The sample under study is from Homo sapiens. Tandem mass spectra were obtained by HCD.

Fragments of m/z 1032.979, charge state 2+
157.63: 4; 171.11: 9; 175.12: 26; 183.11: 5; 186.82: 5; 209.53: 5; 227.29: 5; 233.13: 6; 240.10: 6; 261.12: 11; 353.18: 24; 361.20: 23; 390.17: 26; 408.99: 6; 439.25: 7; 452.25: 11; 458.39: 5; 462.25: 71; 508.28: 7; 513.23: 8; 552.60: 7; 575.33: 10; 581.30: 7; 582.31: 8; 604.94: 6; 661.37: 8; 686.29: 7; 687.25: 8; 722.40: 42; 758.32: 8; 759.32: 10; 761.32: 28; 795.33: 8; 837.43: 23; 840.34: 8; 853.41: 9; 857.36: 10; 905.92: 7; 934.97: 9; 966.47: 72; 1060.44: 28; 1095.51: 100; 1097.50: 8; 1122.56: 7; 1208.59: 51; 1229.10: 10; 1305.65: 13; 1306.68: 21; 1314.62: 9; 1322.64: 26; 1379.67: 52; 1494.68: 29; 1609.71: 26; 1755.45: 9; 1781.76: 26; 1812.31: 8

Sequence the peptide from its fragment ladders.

The precursor, m/z 1032.979 with charge state 2+, has neutral mass 2063.943 Da.

y series | from C-terminus | start H2O + H+ (19.018):
y1 175.12: +156.10 = R
y2 361.20: +186.08 = W
y3 462.25: +101.05 = T
y4 575.33: +113.08 = L/I
y5 722.40: +147.07 = F
y6 837.43: +115.03 = D
y7 966.47: +129.04 = E
y8 1095.51: +129.04 = E
y9 1208.59: +113.08 = L/I
y10 1322.64: +114.05 = N
y11 1379.67: +57.03 = G
y12 1494.68: +115.01 = D
y13 1609.71: +115.03 = D
y15 1781.76: +172.05 = a gap that could be D + G
Between the last y ion and the whole peptide (MH+): 283.19 = an unresolved gap

b series, N-terminal end first, starting from the mass of a proton (1.007):
b2 171.11: +170.10 = a gap that could be A + V, or G + L/I
b(n) 686.29: +515.18 = an unresolved gap
b(n) 857.36: +171.07 = a gap that could be G + N

The complement of y 1781.76 lies 113.09 from b 171.11: L/I

Putting the steps together: <gap 170.10>L<gap 172.05>DDGNLEEDFLTWR. This is not a full sequence. Read L as L or I.

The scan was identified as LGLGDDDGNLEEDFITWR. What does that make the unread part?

170.10 = LG (calculated 170.106)
172.05 = GD (calculated 172.048)
Its calculated mass is 2063.944 Da, and the precursor gives 2063.943.

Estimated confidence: confident, 99%
Peak assignments:
175.12	y1
361.20	y2
462.25	y3
575.33	y4
722.40	y5
837.43	y6
966.47	y7
1095.51	y8
1208.59	y9
1322.64	y10
1379.67	y11
1494.68	y12
1609.71	y13
1781.76	y15
171.11	b2
686.29	b7
857.36	b9
840.34	b9-NH3